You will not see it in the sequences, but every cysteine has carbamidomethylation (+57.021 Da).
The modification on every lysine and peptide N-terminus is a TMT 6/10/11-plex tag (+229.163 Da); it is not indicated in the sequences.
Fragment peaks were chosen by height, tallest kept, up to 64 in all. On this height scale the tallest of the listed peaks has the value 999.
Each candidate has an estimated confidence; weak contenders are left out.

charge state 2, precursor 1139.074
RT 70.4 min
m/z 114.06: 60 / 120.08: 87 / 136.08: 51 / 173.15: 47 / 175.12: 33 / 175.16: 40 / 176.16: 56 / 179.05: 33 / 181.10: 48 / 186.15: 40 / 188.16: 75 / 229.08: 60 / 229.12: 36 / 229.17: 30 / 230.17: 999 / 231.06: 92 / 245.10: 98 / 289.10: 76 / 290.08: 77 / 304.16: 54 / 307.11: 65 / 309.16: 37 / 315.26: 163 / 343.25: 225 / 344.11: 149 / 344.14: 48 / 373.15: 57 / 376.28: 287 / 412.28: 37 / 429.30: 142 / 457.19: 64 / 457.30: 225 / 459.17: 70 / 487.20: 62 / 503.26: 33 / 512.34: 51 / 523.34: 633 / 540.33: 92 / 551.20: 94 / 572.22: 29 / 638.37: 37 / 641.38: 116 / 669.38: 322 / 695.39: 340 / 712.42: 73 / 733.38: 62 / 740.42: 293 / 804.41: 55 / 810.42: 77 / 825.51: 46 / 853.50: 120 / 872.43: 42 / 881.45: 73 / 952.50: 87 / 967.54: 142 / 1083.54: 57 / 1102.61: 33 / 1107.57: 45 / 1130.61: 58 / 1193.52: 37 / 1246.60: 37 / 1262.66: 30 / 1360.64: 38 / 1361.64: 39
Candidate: LNM(+15.99)EAINYMAADGDFK
Confidence: 0.99
Chemical formula: C94[13C]8H159N21[15N]2O31S2 | Calculated monoisotopic mass: 2276.1223 Da | Share of listed intensity explained: 69% | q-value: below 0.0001 | Species: Mus musculus
What each peak is:
imm. F 120.08
imm. Y 136.08
tag ion 230.17
a1 315.26
b1 343.25
y1 376.28
a2 429.30
b2 457.30
y2 523.34
b3-CH4SO 540.33
y3 638.37
b4-CH4SO 669.38
y4 695.39
b4 733.38
b5-CH4SO 740.42
b5 804.41
y5 810.42
b6-CH4SO 853.50
y6 881.45
y7 952.50
b7-CH4SO 967.54
y8 1083.54
b8-CH4SO 1130.61
y9 1246.60
y10 1360.64
y10 iso1 1361.64

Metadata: This one is from Mus musculus. Recorded for this sample: material: skeletal muscle. Digestion was done with trypsin. Data acquired on Q Exactive HF.